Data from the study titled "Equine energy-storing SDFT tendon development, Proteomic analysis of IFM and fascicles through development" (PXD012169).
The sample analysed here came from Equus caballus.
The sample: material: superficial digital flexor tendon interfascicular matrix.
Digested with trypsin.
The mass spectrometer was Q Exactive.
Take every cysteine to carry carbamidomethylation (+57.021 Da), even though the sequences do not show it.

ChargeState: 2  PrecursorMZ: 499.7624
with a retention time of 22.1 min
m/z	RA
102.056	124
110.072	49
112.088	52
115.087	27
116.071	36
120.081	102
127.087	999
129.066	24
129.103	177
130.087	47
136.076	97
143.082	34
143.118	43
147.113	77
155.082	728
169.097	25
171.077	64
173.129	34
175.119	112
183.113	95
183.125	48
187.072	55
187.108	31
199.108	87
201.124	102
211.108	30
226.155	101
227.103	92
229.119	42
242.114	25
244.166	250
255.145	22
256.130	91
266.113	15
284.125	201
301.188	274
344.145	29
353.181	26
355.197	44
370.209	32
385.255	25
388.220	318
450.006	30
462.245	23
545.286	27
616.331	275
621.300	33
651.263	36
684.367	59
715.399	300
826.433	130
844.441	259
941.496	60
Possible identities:
* GPEVDISGPK (99%)
Mods: none | Calculated monoisotopic mass: 997.5080 Da | Precursor mass error: +2.2 ppm | Bonds covered: 8 of 9 | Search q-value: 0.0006 | Protein match: AHNAK nucleoprotein (AHNAK, A0A3Q2HJF2) | Neutral mass: 997.510 Da | Residues the ladder does not order: D5-I6
Peak assignments:
y1+ 147.113
y2+ 244.166
y3+ 301.188
y4+ 388.220
y6+ 616.331
y7+ 715.399
y8+ 844.441
y9+ 941.496
b2+ 155.082
b3+ 284.125
y1-H2O+ 129.103
y1-NH3+ 130.087
y2-H2O+ 226.155
y4-H2O+ 370.209
y8-H2O+ 826.433
y9-H2O++ 462.245
b3-H2O+ 266.113
a2+ 127.087
a3+ 256.130
internal-IS-CO 173.129
internal-IS-H2O 183.113
internal-PE-CO 199.108
internal-IS 201.124
internal-EV-H2O 211.108
internal-PE 227.103
internal-EV 229.119
internal-SGP 242.114
internal-EVD 344.145
internal-ISGP 355.197
Imm-E 102.056